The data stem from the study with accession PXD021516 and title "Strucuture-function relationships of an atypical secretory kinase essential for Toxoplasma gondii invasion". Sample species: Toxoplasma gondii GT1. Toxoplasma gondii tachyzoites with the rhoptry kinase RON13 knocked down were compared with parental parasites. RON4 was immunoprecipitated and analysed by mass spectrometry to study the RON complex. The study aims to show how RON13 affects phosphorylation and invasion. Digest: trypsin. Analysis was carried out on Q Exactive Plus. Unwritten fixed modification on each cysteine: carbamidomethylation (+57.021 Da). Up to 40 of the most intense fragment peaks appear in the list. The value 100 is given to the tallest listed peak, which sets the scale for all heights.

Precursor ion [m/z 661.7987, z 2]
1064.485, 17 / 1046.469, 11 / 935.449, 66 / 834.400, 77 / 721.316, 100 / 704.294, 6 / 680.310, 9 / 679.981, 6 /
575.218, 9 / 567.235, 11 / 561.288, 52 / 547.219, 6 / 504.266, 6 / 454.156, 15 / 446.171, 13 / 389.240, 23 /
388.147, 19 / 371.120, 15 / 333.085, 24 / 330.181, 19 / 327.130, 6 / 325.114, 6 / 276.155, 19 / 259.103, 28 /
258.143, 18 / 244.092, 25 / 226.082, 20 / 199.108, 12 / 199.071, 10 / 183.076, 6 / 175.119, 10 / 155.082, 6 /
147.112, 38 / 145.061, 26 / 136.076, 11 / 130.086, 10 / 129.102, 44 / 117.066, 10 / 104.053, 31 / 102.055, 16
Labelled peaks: 147.112: y1 +K | 276.155: y2 +E | 389.240: y3 +I | 504.266: y4 +D | 561.288: y5 +G | 721.316: y6 +C | 834.400: y7 +L | 935.449: y8 +T | 1064.485: y9 +E | 145.061: b2 +SG | 259.103: b3 +N | 388.147: b4 +E | 129.102: y1-H2O | 130.086: y1-NH3 | 258.143: y2-H2O | 704.294: y6-NH3 | 371.120: b4-NH3 | 117.066: a2 | 226.082: internal NE-H2O | 244.092: internal NE | 333.085: internal CGD | 446.171: internal LCGD | 102.055: imm(E)
First choice: SGNETLCGDIEK, probability 99%
Cleavages seen: 10 of 11
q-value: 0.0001
Protein's organism: Toxoplasma gondii
Precursor neutral mass: 1321.583 Da
Stretches of unproven order: S1-G2